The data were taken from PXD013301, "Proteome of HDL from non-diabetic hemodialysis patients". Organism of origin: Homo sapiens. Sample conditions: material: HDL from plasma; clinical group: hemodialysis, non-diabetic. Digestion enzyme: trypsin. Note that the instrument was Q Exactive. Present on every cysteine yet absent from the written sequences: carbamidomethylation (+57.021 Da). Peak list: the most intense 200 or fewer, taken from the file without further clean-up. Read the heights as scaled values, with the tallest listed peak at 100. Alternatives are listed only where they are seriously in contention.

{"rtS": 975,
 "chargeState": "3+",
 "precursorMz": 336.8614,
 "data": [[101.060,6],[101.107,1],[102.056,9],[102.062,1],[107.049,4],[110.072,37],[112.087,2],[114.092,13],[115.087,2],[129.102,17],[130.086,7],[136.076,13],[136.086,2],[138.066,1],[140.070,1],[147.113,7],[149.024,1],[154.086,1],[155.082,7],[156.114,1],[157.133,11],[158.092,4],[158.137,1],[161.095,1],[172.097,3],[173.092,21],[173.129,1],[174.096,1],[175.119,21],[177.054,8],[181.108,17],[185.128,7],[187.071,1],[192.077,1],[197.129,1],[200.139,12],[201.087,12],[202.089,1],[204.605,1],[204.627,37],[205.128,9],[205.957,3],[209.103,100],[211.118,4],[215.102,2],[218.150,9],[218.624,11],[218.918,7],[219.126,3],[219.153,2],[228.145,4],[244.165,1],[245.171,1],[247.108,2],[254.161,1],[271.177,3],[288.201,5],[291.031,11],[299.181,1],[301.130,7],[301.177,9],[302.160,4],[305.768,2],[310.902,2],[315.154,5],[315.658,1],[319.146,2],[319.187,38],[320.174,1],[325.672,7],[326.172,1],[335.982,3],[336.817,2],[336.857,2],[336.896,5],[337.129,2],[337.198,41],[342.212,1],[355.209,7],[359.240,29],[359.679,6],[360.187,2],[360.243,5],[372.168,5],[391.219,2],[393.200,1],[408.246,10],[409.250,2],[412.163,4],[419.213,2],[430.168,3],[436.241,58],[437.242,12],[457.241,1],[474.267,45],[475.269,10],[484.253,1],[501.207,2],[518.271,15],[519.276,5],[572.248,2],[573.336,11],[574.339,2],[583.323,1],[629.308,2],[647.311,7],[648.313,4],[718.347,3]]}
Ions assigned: 175.12: y1+, 288.20: y2+, 359.24: y3+, 474.27: y4+, 573.34: y5+, 391.22: y7++, 228.15: b2+, 299.18: b3+, 436.24: b4+, 218.62: b4++, 325.67: b6++, 158.09: y1-NH3+, 271.18: y2-NH3+, 342.21: y3-NH3+, 457.24: y4-NH3+, 211.12: b2-NH3+, 419.21: b4-NH3+, 408.25: a4+, 110.07: imm H, 112.09: imm R-NH3, 219.13: b4++ iso1, 326.17: b6++ iso1, 360.24: y3+ iso1, 409.25: a4+ iso1, 437.24: b4+ iso1, 475.27: y4+ iso1, 574.34: y5+ iso1
Sequence: ARAHVDALR
Posterior probability: 99%
Elemental formula: C42H73N17O12; Precursor mass error: -0.1 ppm; Matched intensity: 34%; Taxon: Homo sapiens; Order taken from the database: A1-R2